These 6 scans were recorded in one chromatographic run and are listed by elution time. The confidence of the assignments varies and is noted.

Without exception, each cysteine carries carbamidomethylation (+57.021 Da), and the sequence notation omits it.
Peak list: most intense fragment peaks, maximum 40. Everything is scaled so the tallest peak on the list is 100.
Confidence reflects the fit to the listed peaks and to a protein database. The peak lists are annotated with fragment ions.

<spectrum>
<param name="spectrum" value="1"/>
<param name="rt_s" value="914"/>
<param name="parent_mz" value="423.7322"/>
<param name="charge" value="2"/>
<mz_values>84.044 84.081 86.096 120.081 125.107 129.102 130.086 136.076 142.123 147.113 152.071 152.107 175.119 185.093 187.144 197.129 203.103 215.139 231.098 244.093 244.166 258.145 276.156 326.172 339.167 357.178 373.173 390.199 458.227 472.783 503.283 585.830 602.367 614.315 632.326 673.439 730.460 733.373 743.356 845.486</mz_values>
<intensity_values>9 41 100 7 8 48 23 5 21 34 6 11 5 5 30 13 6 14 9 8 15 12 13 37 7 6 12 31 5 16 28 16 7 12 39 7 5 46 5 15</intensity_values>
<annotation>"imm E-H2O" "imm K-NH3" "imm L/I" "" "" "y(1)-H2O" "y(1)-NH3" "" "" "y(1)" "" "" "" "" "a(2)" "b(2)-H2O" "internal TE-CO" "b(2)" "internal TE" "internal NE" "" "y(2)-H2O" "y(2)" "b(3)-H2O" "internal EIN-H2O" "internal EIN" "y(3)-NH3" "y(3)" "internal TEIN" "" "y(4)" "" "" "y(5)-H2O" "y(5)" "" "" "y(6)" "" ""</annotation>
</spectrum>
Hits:
  LTEINEK 98%
Calculated mass: 845.4494 Da | Cleavages seen: 6 of 6

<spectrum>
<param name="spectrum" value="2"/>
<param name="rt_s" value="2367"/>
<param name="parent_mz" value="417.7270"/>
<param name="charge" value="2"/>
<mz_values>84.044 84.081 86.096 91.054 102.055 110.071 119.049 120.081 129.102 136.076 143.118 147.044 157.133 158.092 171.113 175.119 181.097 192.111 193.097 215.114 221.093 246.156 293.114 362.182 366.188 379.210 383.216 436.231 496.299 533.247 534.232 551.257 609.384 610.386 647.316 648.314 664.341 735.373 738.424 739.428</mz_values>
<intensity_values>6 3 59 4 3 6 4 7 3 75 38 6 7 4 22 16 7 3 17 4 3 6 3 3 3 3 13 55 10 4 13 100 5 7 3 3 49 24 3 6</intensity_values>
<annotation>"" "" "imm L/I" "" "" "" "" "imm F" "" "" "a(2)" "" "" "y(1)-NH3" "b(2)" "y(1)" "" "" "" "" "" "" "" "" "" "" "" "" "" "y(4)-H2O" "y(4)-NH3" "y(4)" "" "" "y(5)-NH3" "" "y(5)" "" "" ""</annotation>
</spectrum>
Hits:
  GIINDFR 25%
  GILNDFR 25%
The sequence fits with Ile and with Leu.
Further peaks fit a co-eluting peptide: YQGYELIHAR, 3+, precursor 417.22. Ions: y(2) (246.156), y(3) (383.216), y(4) (496.299), y(5) (609.384), y(6) (738.424)

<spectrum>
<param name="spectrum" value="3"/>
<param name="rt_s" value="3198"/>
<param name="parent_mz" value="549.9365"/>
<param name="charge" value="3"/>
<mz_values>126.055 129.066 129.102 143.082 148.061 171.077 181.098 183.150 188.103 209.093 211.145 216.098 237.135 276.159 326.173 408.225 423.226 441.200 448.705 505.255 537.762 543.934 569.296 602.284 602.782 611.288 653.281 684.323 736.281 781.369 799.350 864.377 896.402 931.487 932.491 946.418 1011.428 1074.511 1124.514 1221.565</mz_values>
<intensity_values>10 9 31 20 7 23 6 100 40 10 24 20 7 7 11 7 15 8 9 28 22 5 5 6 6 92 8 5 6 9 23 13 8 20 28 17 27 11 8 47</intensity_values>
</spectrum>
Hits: unidentified
Some peaks fit a peptide that may have been co-isolated: NTPIPIDDKDDFKE, 3+, precursor 549.60. Ions: y(1) (148.061), b(2) (216.098), y(3) (423.226), y(5) (653.281), y(6) (781.369), y(7) (896.402), y(8) (1011.428), y(9) (1124.514), y(10) (1221.565)

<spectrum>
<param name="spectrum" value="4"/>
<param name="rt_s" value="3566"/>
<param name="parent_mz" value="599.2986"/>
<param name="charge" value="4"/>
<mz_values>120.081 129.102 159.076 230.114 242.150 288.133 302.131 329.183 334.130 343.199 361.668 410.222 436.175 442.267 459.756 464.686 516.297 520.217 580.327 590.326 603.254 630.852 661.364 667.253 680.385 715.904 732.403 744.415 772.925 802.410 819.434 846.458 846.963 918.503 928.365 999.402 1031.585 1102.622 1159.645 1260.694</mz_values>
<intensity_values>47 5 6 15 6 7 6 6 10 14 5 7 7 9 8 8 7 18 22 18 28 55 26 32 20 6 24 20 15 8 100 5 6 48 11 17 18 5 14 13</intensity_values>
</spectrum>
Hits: unknown

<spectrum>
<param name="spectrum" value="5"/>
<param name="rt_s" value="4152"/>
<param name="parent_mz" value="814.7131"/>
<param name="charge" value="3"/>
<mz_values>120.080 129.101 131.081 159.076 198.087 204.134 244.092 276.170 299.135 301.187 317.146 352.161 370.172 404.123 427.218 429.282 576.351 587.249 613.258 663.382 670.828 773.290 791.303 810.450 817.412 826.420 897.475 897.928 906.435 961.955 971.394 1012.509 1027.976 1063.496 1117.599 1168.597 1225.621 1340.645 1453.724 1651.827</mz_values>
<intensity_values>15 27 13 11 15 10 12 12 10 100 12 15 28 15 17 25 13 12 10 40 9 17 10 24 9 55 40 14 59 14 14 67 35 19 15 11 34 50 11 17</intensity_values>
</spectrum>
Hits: unidentified

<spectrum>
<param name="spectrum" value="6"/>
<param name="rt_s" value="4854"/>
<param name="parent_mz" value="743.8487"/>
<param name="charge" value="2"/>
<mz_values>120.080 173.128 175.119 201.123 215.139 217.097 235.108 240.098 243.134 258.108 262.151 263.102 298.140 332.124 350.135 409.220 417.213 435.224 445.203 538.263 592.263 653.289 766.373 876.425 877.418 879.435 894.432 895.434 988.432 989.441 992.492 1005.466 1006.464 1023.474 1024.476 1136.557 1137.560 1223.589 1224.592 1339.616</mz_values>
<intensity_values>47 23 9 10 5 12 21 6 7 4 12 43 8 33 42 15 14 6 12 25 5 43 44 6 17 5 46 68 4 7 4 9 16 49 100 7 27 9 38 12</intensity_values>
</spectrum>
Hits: no reliable match
Some peaks fit a peptide that may have been co-isolated: FDSLEQLDEFSR, 2+, precursor 743.35. Ions: y(1) (175.119), y(2) (262.151), b(2) (263.102), b(3) (350.135), y(3) (409.220), y(4) (538.263), b(5) (592.263), y(5) (653.289), y(6) (766.373), y(7) (894.432), y(8) (1023.474), y(9) (1136.557), y(10) (1223.589)

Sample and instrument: Species: Lathyrus oleraceus. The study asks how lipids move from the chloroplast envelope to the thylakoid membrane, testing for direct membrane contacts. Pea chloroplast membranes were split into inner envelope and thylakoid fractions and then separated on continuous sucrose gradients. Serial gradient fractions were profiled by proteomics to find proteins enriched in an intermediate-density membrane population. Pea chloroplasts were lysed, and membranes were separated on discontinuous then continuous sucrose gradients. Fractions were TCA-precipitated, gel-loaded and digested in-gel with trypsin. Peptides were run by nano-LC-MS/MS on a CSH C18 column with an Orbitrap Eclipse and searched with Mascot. Conditions of this sample: material: chloroplast membrane fraction; extract: sucrose gradient membrane fraction, in-gel tryptic digest. The peptides come from proteins digested with trypsin. The instrument in this experiment was Orbitrap Eclipse.